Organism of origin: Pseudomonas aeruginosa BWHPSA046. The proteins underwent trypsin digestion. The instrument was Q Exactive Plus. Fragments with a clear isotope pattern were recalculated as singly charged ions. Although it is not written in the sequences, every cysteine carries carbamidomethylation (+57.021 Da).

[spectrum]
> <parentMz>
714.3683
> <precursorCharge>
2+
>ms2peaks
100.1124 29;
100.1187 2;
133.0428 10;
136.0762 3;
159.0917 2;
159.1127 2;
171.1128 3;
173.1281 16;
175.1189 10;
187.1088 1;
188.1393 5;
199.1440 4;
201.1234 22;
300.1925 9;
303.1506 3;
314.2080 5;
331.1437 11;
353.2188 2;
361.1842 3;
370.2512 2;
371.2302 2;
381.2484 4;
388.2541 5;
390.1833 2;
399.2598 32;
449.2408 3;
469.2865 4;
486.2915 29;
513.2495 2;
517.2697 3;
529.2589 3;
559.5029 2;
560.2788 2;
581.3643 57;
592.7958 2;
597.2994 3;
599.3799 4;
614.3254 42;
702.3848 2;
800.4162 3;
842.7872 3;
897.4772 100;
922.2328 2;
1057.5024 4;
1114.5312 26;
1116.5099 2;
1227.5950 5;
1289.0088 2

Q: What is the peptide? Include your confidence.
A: {"SILGCPSVPGVADR": "99%"}

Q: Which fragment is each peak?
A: 175.1189 = y1, 361.1842 = y3, 517.2697 = y5, 614.3254 = y6, 800.4162 = y8, 897.4772 = y9, 449.2408 = y9^2, 1057.5024 = y10, 529.2589 = y10^2, 1114.5312 = y11, 1227.5950 = y12, 201.1234 = b2, 314.2080 = b3, 371.2302 = b4, 597.2994 = y6-17, 353.2188 = b4-18, 513.2495 = b5-18, 173.1281 = a2, 159.1127 = internal SV-28, 171.1128 = internal LG, 187.1088 = internal SV, 331.1437 = internal LGC, 133.0428 = imm C(cam)

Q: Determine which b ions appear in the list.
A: b2, b3 and b4.